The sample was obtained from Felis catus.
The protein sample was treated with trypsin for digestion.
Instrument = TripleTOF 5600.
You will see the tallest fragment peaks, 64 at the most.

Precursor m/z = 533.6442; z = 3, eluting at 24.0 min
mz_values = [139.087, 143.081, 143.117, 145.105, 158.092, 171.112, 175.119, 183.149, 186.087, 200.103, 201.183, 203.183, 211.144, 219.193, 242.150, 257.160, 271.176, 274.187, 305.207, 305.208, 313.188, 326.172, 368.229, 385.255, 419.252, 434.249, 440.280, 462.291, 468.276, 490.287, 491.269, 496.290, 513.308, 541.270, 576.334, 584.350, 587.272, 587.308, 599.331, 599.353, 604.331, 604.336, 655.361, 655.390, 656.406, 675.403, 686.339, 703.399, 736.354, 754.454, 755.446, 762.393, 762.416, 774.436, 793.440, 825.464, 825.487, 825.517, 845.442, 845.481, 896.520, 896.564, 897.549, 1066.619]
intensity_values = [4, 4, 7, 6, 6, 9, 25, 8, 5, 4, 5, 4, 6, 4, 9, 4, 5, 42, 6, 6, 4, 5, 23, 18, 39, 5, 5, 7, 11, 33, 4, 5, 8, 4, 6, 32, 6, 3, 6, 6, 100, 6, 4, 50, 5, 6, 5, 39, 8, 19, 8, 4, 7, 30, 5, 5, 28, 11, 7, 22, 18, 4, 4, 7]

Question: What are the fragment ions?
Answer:
mz,ion
143.081,int(AA)
143.117,int(VA-CO)
158.092,y(1)-NH3
171.112,int(VA)
175.119,y(1)
183.149,int(PL-CO)
186.087,int(AN)
200.103,int(AQ)
211.144,int(PL)
242.150,int(VAA)
257.160,y(4)++
271.176,y(2)-NH3
313.188,int(AAVA)
368.229,y(3)-NH3
385.255,y(3)
419.252,b(1)
462.291,a(2)
490.287,b(2)
496.290,y(4)-NH3
513.308,y(4)
576.334,a(3)
584.350,y(5)
587.308,b(3)-NH3
604.336,b(3)
655.390,y(6)
675.403,a(4)
703.399,b(4)
754.454,y(7)
774.436,b(5)
825.487,y(8)
845.481,b(6)
896.520,y(9)

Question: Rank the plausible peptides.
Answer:
1. [+304.2054]-NANVAAVAAQPLR (confidence 99%)

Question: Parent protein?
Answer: Apolipoprotein E (NOP53, A0ABI7Y5R7), residues 423 to 435.